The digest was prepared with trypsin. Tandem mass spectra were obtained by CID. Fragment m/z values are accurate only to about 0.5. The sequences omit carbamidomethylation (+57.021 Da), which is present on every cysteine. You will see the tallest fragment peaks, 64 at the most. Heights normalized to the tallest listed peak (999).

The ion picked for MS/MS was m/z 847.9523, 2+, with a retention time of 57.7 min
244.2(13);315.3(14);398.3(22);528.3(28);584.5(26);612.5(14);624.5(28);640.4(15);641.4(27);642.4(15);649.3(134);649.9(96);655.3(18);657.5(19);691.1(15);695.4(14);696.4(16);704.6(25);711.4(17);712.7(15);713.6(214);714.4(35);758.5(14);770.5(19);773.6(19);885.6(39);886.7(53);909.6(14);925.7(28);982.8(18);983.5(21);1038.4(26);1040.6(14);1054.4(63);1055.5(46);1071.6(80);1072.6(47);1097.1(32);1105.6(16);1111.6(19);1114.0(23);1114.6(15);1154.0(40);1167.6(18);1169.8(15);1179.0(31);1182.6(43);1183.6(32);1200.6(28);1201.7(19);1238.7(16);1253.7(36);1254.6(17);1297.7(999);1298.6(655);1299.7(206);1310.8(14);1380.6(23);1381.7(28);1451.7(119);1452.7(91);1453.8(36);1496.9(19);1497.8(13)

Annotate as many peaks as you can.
{"1297.7": "y13+", "1298.6": "y13+ iso1", "713.6": "y14++", "649.3": "y13++", "1451.7": "b15+", "1452.7": "b15+ iso1", "1071.6": "y11+", "1054.4": "y11-NH3+", "1072.6": "y11+ iso1", "1055.5": "y11-NH3+ iso1", "1182.6": "y12-H2O+", "1200.6": "y12+", "624.5": "b6+", "528.3": "y6+", "584.5": "b11++", "1038.4": "b10+", "1380.6": "b14+", "398.3": "b4+", "1201.7": "y12+ iso1", "1167.6": "b11+", "1238.7": "b12+", "315.3": "y3+", "244.2": "y2+"}

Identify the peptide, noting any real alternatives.
VVAKPEGEVEEAAAAPK
Assignment confidence: 0.99
Could also be: none in contention

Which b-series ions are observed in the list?
b4, b6, b10, b11, b12, b14 and b15.